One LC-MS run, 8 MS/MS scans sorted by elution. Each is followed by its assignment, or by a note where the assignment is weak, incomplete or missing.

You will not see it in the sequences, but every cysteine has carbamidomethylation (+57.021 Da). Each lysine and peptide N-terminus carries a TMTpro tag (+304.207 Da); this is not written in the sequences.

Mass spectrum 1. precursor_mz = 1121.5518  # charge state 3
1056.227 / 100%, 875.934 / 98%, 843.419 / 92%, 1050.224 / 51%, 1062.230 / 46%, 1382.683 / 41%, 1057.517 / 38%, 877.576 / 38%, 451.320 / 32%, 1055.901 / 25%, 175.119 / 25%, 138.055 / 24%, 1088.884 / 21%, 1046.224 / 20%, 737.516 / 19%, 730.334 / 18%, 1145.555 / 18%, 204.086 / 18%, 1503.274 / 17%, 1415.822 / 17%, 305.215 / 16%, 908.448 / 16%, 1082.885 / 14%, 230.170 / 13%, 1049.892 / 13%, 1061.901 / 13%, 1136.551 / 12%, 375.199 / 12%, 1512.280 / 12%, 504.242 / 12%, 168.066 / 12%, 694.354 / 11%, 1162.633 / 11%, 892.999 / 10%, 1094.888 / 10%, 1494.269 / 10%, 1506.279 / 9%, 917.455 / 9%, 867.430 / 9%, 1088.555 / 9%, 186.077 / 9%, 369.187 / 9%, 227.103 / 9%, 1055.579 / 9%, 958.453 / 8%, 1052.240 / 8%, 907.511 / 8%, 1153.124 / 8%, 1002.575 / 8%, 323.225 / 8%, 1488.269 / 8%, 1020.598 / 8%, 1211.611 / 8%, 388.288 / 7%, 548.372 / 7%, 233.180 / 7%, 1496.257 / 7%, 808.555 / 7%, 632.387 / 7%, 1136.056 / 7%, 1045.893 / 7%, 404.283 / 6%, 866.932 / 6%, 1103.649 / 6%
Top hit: KAS[+79.9663]PEAAST[+79.9663]PRDPIDVDLPEEAER at M+1
Certainty: strong
Next best: KASPEAAS[+79.9663]T[+79.9663]PRDPIDVDLPEEAER at M+1 - very weak
Calculated monoisotopic mass: 3360.6137 Da
Marked peaks for the leading candidate: 175.119 (y_1) | 305.215 (tag ion) | 369.187 (internal PRD) | 375.199 (y_3) | 504.242 (y_4) | 694.354 (internal PRDPID) | 730.334 (y_6) | 737.516 (b_1) | 808.555 (b_2) | 843.419 (y_7) | 866.932 (y_15-H2O^2+) | 867.430 (y_15-NH3^2+) | 875.934 (y_15^2+) | 877.576 (b_3-H3PO4) | 917.455 (y_16-H3PO4^2+) | 958.453 (y_8) | 1055.579 (b_4-NH3) | 1057.517 (y_9) | 1088.555 (precursor-H3PO4^3+) | 1088.884 (precursor-H3PO4^3+ isotope) | 1382.683 (y_12)

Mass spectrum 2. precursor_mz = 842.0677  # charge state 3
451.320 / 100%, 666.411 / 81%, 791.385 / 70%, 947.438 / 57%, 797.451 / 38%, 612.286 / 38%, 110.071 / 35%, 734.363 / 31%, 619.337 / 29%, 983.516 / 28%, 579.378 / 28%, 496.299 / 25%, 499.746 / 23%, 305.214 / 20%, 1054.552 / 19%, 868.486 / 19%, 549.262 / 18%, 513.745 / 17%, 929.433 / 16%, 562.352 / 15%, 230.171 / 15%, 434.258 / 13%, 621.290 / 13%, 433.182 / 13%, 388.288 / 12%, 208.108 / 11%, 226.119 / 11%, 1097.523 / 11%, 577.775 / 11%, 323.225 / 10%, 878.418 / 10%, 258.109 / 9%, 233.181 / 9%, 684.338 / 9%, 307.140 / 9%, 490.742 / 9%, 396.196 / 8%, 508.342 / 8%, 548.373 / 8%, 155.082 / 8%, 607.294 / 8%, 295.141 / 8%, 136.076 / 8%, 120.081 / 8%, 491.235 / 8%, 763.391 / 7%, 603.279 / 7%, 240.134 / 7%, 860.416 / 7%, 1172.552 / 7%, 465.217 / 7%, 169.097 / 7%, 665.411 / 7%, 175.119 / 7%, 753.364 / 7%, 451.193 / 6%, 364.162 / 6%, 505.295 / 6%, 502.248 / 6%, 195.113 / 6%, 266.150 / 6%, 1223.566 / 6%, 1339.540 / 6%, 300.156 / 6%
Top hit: EANN[+0.9840]GS[+79.9663]SPAGSLADAMSQK
Certainty: strong
Calculated monoisotopic mass: 2523.1809 Da
Marked peaks: 169.097 (internal PA) | 226.119 (internal PAG) | 258.109 (internal ADA) | 300.156 (internal LAD) | 305.214 (tag ion) | 434.258 (b_1) | 451.320 (y_1) | 505.295 (b_2) | 562.352 (y_2-NH3) | 579.378 (y_2) | 619.337 (b_3) | 666.411 (y_3) | 734.363 (b_4) | 763.391 (a_5) | 791.385 (b_5) | 797.451 (y_4) | 868.486 (y_5) | 947.438 (b_7-H3PO4) | 983.516 (y_6) | 1054.552 (y_7) | 1172.552 (b_10-H3PO4) | 1339.540 (b_11-H2O)

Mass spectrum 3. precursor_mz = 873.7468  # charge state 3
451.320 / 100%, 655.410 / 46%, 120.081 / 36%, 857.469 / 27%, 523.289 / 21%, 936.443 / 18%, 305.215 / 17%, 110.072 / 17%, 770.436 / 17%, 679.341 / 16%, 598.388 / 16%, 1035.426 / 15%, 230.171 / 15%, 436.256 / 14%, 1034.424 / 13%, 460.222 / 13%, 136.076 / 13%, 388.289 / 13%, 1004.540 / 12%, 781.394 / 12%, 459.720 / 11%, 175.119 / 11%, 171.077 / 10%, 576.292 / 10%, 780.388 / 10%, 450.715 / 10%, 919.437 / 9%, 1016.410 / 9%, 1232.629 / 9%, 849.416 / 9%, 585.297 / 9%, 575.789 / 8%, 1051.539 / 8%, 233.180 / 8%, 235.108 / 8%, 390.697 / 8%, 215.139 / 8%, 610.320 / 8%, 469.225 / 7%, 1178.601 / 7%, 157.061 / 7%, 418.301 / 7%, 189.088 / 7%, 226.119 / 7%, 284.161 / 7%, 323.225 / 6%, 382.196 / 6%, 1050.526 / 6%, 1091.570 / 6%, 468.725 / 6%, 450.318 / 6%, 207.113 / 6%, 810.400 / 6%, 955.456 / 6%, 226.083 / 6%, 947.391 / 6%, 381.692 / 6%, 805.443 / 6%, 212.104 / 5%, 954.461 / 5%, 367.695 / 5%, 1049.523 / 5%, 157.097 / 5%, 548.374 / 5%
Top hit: MSSS[+79.9663]TSSLTSSSSFSDGFK at M+1
Certainty: moderate
Next best: MSSST[+79.9663]SSLTSSSSFSDGFK at M+1 - very weak
Marked peaks for the leading candidate: 120.081 (imm(F)) | 171.077 (internal TS-H2O) | 189.088 (internal TS) | 207.113 (internal SF-CO) | 215.139 (internal LT) | 235.108 (internal SF) | 305.215 (tag ion) | 436.256 (b_1) | 451.320 (y_1) | 523.289 (b_2) | 598.388 (y_2) | 610.320 (b_3) | 655.410 (y_3) | 679.341 (b_4-H3PO4) | 770.436 (y_4) | 780.388 (b_5-H3PO4) | 781.394 (b_5-H3PO4 isotope) | 857.469 (y_5) | 947.391 (b_6-H2O) | 954.461 (b_7-H3PO4) | 955.456 (b_7-H3PO4 isotope) | 1004.540 (y_6) | 1034.424 (b_7-H2O) | 1035.426 (b_7-H2O isotope) | 1091.570 (y_7) | 1178.601 (y_8)

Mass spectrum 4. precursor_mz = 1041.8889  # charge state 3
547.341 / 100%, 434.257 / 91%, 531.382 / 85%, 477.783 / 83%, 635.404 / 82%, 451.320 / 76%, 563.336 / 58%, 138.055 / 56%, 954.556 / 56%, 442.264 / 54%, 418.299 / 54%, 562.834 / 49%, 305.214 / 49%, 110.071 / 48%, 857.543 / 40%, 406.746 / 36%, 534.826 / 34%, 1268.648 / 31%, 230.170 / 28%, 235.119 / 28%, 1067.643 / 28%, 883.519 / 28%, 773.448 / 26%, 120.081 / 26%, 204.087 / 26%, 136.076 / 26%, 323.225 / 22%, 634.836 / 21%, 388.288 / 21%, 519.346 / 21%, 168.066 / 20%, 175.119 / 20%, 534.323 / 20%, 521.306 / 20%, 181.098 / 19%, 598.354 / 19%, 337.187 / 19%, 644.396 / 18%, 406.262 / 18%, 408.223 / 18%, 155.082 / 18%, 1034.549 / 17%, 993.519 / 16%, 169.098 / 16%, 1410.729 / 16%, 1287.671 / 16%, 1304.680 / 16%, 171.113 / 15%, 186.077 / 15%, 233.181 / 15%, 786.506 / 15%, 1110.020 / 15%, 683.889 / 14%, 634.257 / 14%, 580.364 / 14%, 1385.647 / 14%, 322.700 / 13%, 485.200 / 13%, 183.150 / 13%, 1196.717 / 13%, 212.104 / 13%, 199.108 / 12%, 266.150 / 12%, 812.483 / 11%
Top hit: ELPPAAAIGAT[+79.9663]SLVAAPHSSSSSPSK at M+2
Certainty: very weak
Next best: ELPPAAAIGATS[+79.9663]LVAAPHSSSSSPSK at M+2 - very weak; ELPPAAAIGATSLVAAPHSSSSS[+79.9663]PSK at M+2 - very weak; ELPPAAAIGATSLVAAPHS[+79.9663]SSSSPSK at M+2 - very weak
Marked peaks for the leading candidate: 110.071 (imm(H)) | 266.150 (internal PPA) | 305.214 (tag ion) | 337.187 (internal PPAA) | 406.262 (a_1) | 408.223 (internal PPAAA) | 434.257 (b_1) | 451.320 (y_1) | 519.346 (a_2) | 521.306 (internal PPAAAI) | 547.341 (b_2) | 635.404 (y_3) | 644.396 (b_3) | 812.483 (b_5) | 883.519 (b_6) | 954.556 (b_7) | 1067.643 (b_8) | 1304.680 (y_10)

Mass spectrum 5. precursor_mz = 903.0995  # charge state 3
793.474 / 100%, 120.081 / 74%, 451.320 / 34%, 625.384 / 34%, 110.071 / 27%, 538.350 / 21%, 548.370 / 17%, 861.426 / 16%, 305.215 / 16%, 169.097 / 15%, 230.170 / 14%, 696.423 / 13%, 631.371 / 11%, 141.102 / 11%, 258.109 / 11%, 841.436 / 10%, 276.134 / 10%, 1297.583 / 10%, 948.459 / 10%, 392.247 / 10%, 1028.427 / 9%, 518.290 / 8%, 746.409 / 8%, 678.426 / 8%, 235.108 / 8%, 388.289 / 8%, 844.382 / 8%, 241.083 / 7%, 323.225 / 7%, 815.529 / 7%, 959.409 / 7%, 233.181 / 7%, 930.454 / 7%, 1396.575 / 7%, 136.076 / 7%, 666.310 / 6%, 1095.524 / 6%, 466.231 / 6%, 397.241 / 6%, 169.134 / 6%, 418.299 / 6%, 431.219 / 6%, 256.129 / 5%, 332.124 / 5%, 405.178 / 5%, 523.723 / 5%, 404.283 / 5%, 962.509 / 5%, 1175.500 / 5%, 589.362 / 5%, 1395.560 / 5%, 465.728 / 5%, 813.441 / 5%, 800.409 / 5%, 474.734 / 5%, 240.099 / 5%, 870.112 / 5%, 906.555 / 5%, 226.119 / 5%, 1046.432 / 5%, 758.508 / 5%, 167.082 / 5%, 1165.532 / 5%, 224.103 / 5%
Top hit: SGS[+79.9663]LDDSFSDFQELPASSK at M+2
Certainty: strong
Calculated monoisotopic mass: 2704.2766 Da
Marked peaks: 120.081 (imm(F)) | 141.102 (internal PA-CO) | 169.097 (internal PA) | 235.108 (internal SF) | 240.099 (internal QE-H2O) | 256.129 (internal PAS) | 258.109 (internal QE) | 276.134 (internal FQ) | 305.215 (tag ion) | 392.247 (b_1) | 397.241 (y_5^2+) | 405.178 (internal FQE) | 451.320 (y_1) | 518.290 (b_3-H3PO4) | 538.350 (y_2) | 625.384 (y_3) | 631.371 (b_4-H3PO4) | 696.423 (y_4) | 746.409 (b_5-H3PO4) | 793.474 (y_5) | 844.382 (b_5) | 861.426 (b_6-H3PO4) | 906.555 (y_6) | 948.459 (b_7-H3PO4) | 959.409 (b_6) | 1028.427 (b_7-H2O) | 1046.432 (b_7) | 1095.524 (b_8-H3PO4) | 1175.500 (b_8-H2O) | 1297.583 (b_10-H3PO4) | 1395.560 (b_10) | 1396.575 (b_10 isotope)

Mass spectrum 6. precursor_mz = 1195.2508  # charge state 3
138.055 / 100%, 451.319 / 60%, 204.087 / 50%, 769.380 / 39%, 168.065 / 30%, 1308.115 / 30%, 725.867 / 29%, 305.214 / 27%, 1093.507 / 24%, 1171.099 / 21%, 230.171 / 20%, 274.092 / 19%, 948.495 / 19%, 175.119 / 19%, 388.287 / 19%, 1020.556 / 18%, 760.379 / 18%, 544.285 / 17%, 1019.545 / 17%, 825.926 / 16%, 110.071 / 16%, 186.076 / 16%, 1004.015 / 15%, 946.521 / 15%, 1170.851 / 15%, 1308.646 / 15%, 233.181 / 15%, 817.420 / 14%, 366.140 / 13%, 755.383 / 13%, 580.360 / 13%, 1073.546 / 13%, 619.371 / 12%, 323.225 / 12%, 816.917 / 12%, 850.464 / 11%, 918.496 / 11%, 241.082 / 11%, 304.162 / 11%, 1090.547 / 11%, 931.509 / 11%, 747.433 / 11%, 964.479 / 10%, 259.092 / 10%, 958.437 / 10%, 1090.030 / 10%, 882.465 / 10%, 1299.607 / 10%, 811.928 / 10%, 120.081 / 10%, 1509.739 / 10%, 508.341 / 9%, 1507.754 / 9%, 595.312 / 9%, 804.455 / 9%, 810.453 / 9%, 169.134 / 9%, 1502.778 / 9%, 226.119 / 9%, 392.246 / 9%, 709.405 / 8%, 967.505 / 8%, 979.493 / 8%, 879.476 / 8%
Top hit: IRQEDENFNSLLQN[+0.9840]GDILNS[+79.9663]STEEK at M+1
Certainty: strong
Calculated monoisotopic mass: 3581.7384 Da
Marked peaks: 120.081 (imm(F)) | 305.214 (tag ion) | 451.319 (y_1) | 580.360 (y_2) | 595.312 (b_7^2+) | 709.405 (y_3) | 725.867 (b_9^2+) | 769.380 (b_10^2+) | 810.453 (y_4) | 816.917 (b_11-H2O^2+) | 817.420 (b_11-NH3^2+) | 825.926 (b_11^2+) | 879.476 (y_5-H2O) | 882.465 (b_12^2+) | 946.521 (b_5) | 958.437 (y_14-NH3^2+) | 1004.015 (b_14^2+) | 1090.030 (b_16^2+)

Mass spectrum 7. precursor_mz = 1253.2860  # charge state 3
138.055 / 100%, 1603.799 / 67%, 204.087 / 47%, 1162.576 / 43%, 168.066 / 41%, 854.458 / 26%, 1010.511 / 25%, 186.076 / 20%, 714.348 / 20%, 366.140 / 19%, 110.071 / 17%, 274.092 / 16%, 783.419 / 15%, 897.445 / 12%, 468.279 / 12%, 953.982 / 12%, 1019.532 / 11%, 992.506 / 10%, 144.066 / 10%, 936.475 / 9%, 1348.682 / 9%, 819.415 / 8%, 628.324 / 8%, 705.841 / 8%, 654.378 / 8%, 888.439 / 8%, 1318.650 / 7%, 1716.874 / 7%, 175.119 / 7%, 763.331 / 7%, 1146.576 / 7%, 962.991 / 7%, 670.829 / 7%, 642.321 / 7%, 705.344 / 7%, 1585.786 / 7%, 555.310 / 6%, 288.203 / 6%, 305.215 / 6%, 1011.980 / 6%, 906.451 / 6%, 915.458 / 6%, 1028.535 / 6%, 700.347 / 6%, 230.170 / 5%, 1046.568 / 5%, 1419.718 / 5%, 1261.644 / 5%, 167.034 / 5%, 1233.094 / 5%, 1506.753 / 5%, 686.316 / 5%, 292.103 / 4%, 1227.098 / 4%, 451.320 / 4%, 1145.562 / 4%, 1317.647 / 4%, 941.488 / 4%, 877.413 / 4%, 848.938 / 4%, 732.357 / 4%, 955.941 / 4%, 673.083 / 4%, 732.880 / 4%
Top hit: YSVEASS[+79.9663]PGHGSPLSSLLPSASVPESMTISELR at M+1
Certainty: weak
Next best: YSVEASSPGHGS[+79.9663]PLSSLLPSASVPESMTISELR at M+1 - very weak; YSVEASSPGHGSPLSS[+79.9663]LLPSASVPESMTISELR at M+1 - very weak; YSVEASSPGHGSPLS[+79.9663]SLLPSASVPESMTISELR at M+1 - very weak
Marked peaks for the leading candidate: 110.071 (imm(H)) | 175.119 (y_1) | 288.203 (y_2) | 305.215 (tag ion) | 468.279 (b_1) | 555.310 (b_2) | 654.378 (b_3) | 763.331 (b_12-H2O^2+) | 783.419 (b_4) | 854.458 (b_5) | 877.413 (b_14^2+) | 915.458 (b_16-H3PO4^2+) | 936.475 (y_8) | 941.488 (b_6) | 1010.511 (b_7-H3PO4) | 1011.980 (b_17-H2O^2+) | 1028.535 (b_18-H3PO4^2+) | 1145.562 (y_10-NH3) | 1146.576 (y_10-NH3 isotope) | 1162.576 (y_10) | 1261.644 (y_11) | 1348.682 (y_12) | 1419.718 (y_13) | 1506.753 (y_14) | 1585.786 (y_15-H2O) | 1603.799 (y_15) | 1716.874 (y_16)

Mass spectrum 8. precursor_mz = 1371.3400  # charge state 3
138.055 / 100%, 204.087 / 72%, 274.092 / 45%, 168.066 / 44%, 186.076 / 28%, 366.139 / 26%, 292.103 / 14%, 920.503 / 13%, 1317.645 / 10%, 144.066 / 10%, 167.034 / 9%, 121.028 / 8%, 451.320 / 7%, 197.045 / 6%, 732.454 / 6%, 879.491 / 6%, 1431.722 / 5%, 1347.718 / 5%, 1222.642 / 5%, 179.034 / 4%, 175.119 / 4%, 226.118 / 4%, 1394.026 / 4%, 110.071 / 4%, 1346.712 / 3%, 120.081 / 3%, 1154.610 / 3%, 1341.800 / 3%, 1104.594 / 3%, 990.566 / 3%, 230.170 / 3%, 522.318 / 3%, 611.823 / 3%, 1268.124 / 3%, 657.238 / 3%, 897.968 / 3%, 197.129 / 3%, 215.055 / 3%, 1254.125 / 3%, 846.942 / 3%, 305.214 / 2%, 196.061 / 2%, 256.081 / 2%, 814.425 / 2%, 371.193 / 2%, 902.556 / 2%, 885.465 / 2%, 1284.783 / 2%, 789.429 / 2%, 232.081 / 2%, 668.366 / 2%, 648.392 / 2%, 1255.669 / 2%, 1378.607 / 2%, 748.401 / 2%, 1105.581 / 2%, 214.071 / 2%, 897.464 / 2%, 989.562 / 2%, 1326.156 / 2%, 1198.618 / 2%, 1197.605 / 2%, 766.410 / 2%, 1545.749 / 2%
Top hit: ETINNLDTS[+79.9663]SSDFTILQEIEEPSLEPENEK at M+2
Certainty: very weak
Next best: ETINNLDT[+79.9663]SSSDFTILQEIEEPSLEPENEK at M+2 - very weak; ETINNLDTSS[+79.9663]SDFTILQEIEEPSLEPENEK at M+2 - very weak; ETINNLDTSSS[+79.9663]DFTILQEIEEPSLEPENEK at M+2 - very weak
Marked peaks for the leading candidate: 120.081 (imm(F)) | 305.214 (tag ion) | 451.320 (y_1) | 648.392 (b_3) | 920.503 (y_5) | 989.562 (b_6) | 990.566 (b_6 isotope) | 1104.594 (b_7) | 1317.645 (y_20-NH3^2+) | 1326.156 (y_20^2+) | 1346.712 (y_9) | 1347.718 (y_9 isotope)

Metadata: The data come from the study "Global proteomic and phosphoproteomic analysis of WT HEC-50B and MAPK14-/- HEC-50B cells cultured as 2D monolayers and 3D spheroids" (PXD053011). Species: Homo sapiens. The study asks how 3D spheroid culture, which mimics malignant peritoneal effusion, changes the proteome and phosphoproteome of high grade endometrial carcinoma cells, and whether the kinase MAPK14 (p38a) is needed for these changes. Wild type and MAPK14 knockout HEC-50B cells were grown as 2D monolayers or 3D spheroids for 12 days in biological triplicate, then TMTpro 16plex labelled and pooled. These runs are the phosphopeptide-enriched fractions of the pooled plex. The proteins had been digested by trypsin. How were the spectra acquired? On Orbitrap Exploris 480, using HCD.